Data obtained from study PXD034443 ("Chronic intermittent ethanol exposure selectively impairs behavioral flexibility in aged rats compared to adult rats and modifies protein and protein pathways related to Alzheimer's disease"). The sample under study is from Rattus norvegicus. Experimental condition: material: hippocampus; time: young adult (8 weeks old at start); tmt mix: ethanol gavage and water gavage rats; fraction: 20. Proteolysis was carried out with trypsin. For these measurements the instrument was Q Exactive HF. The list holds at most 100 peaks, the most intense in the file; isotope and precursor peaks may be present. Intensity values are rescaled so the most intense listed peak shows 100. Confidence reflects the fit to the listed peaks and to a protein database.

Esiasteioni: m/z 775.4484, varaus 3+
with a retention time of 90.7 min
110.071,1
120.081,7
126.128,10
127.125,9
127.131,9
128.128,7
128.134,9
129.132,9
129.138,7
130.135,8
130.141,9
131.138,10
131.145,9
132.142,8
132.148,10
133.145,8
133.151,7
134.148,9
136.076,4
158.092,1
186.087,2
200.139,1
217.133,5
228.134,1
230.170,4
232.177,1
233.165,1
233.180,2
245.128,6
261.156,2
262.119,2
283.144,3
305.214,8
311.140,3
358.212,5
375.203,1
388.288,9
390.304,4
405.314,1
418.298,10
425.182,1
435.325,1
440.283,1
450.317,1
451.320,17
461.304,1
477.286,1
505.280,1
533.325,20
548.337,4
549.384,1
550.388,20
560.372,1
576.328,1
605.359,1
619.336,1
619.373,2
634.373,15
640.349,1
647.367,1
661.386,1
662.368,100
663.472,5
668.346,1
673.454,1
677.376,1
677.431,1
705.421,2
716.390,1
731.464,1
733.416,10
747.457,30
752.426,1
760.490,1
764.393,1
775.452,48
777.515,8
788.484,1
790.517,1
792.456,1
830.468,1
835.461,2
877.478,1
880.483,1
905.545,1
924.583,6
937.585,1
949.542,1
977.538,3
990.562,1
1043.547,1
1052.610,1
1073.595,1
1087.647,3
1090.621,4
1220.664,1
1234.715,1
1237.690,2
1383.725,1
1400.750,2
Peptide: NADK[+304.2071]PFLFYFNIVK[+304.2071]
Match probability: 99%
Modified residues: a TMTpro tag on K4 and a TMTpro tag on K14
Matched intensity: 56%
Backbone bonds with an ion: 11 of 13
Protein: Choline transporter-like protein 2 (Slc44a2, B4F795)
Location: 81-94
Protein's organism: Rattus norvegicus
Peak identities: imm F at 120.081; reporter at 126.128; reporter at 127.125; reporter at 127.131; reporter at 128.128; reporter at 128.134; reporter at 129.132; reporter at 129.138; reporter at 130.135; reporter at 130.141; reporter at 131.138; reporter at 131.145; reporter at 132.142; reporter at 132.148; reporter at 133.145; reporter at 133.151; reporter at 134.148; imm Y at 136.076; a2 at 158.092; b2 at 186.087; cleaved tag at 305.214; internal-PFL at 358.212; internal-FNI at 375.203; internal-YFN at 425.182; y1 at 451.320; internal-PFLF at 505.280; y2 at 550.388; internal-ADK[+304.2071] at 619.373; y3 at 663.472; internal-PFLFY at 668.346; internal-K[+304.2071]PF at 677.431; a4 at 705.421; b4-17 at 716.390; b4 at 733.416; y4-17 at 760.490; precursor^3 at 775.452; y4 at 777.515; internal-K[+304.2071]PFL at 790.517; internal-DK[+304.2071]PF at 792.456; b5 at 830.468; y5 at 924.583; a6 at 949.542; b6 at 977.538; b7-17 at 1073.595; y6 at 1087.647; b7 at 1090.621; b8-17 at 1220.664; y7 at 1234.715; b8 at 1237.690; b9-17 at 1383.725; b9 at 1400.750